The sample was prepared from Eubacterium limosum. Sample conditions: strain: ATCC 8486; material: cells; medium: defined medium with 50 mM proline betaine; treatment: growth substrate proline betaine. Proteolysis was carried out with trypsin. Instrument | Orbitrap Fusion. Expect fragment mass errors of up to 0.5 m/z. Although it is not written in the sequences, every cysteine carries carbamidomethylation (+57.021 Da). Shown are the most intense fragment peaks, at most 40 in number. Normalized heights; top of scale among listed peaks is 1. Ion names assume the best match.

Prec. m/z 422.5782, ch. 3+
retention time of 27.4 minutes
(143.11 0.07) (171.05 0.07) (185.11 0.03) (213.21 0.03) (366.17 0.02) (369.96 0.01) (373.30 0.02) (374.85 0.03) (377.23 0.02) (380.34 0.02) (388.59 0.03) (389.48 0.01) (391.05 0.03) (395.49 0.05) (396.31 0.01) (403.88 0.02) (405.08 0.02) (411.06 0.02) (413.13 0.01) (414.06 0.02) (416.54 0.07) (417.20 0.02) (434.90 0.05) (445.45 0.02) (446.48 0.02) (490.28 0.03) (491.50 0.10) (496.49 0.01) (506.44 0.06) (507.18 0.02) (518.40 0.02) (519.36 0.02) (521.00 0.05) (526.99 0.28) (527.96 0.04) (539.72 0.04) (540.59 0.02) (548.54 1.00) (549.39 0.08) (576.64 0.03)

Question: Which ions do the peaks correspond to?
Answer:
m/z 171.05: b2
m/z 377.23: y3
m/z 434.90: y7^2
m/z 490.28: y4
m/z 491.50: y8^2
m/z 548.54: y9^2

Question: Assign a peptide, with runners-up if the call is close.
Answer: GLNLHQILTEK
Estimated probability: 99%